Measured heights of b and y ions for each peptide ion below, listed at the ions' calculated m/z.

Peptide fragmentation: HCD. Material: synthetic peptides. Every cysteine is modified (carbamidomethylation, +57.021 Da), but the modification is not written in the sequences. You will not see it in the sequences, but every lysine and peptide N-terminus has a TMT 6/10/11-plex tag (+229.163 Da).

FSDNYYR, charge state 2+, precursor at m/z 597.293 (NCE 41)
175.119 81 y1
338.182 13 y2
377.239 23 b1
464.271 16 b2
501.246 9 y3
579.298 100 b3
615.289 79 y4
693.341 96 b4
730.315 6 y5
817.348 16 y6
856.404 17 b5

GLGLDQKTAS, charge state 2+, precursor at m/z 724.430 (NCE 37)
287.192 28 b1
400.276 24 b2
457.297 21 b3
570.381 14 b4
585.866 36 b7 2+
635.393 15 y4
636.390 45 b8 2+
671.908 44 b9 2+
685.408 100 b5
763.451 59 y5
813.467 11 b6
878.478 14 y6
991.562 3 y7
1048.584 17 y8
1161.668 6 y9

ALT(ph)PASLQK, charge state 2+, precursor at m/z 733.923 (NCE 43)
301.207 100 b1
376.276 46 y1
414.291 39 b2
504.334 27 y2
617.418 11 y3
704.450 14 y4
775.488 4 y5
872.540 29 y6

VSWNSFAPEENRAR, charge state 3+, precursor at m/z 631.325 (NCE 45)
175.119 49 y1
201.632 2 y3 2+
246.156 21 y2
258.654 15 y4 2+
323.175 8 y5 2+
329.239 65 b1
387.696 1 y6 2+
416.271 100 b2
436.223 20 y7 2+
471.741 6 y8 2+
516.300 8 y4
545.275 1 y9 2+
588.791 2 y10 2+
602.350 49 b3
645.343 7 y5
716.393 86 b4
738.853 1 y12 2+
774.385 5 y6
782.369 2 y13 2+
803.425 49 b5
871.438 19 y7
942.475 7 y8
950.493 6 b6
1021.530 4 b7
1089.544 2 y9
1176.576 1 y10
1290.619 1 y11